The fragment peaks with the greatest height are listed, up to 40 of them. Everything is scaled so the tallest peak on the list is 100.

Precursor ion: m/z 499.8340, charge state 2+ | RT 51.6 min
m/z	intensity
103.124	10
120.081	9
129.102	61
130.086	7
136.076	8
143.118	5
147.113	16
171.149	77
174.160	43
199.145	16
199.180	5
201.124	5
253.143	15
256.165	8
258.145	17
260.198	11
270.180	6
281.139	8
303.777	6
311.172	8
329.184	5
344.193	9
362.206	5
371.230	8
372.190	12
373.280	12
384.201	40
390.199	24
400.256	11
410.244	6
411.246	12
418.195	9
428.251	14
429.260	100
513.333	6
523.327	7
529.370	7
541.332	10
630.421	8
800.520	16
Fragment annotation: y1 = 147.113; y2 = 260.198; y3 = 373.280; y5 = 529.370; y6 = 630.421; y8 = 800.520; b2 = 199.145; b3 = 256.165; y1-H2O = 129.102; y1-NH3 = 130.086; a2 = 171.149; int. TGV = 258.145; int. VGL = 270.180; int. GLTG = 329.184; int. VGLT = 371.230
Likeliest peptide: VVGLTGVLIK
ID confidence: near certain, 99%
Molecular formula: C47H87N11O12; Calculated mass: 997.6536 Da; Matched intensity: 42%; Cleavages seen: 7 of 9; Neutral mass: 997.653 Da; Stretches of unproven order: G6-V7

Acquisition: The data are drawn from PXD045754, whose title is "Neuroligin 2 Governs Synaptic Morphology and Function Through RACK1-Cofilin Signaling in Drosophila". The material is from Drosophila melanogaster. The sample: extract: affinity pull-down. Protease for the digest: trypsin. Recorded with HCD fragmentation (instrument: Q Exactive).